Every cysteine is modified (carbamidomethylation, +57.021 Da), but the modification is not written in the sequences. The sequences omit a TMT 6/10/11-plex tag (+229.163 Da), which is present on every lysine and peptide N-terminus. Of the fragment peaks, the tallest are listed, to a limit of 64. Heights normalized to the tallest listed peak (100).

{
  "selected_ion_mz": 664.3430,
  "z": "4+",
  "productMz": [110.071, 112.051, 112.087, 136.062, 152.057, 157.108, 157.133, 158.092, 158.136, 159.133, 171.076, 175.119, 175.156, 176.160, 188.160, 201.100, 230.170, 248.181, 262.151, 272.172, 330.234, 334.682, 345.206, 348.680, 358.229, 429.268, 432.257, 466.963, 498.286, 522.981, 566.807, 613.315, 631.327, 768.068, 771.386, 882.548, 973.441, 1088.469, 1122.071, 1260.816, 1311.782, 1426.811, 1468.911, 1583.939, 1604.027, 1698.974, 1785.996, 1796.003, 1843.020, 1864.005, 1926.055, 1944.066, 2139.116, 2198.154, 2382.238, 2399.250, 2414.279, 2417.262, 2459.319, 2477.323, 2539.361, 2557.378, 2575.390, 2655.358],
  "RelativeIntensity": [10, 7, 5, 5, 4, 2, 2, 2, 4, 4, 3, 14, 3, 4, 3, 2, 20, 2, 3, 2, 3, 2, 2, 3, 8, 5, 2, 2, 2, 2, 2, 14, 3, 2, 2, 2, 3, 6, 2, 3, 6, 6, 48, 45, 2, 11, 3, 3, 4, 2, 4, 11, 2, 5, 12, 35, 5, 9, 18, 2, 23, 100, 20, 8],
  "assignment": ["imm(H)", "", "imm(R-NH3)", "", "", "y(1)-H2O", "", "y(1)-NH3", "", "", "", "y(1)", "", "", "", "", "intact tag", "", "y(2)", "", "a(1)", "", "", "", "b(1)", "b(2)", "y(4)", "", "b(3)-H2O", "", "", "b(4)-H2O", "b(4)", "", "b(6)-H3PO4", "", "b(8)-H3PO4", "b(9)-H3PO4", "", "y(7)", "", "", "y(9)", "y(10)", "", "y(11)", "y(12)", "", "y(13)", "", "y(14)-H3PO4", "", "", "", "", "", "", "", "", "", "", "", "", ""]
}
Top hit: QASDT[Phospho]GSN[Deamidated]DAHNKKAVSR, probability 90%
Mods: phosphorylation on T5 and deamidation on N8 | Share of listed intensity explained: 40% | Bonds covered: 12 of 17 | Protein: Calpastatin (CAST, P20810) | Protein's organism: Homo sapiens | Neutral mass: 2653.343 Da

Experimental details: Material from Homo sapiens was analysed. The sample: strain: SPC2 induced pluripotent stem cell line; material: iPSC-derived alveolar epithelial type 2 cells; time: day 113 of differentiation; medium: CK+DCI medium, 3D Matrigel alveolospheres. Proteolytic enzyme: trypsin. The experiment used Q Exactive HF-X as its mass spectrometer. The software merged each recognised isotope cluster into one peak at charge 1.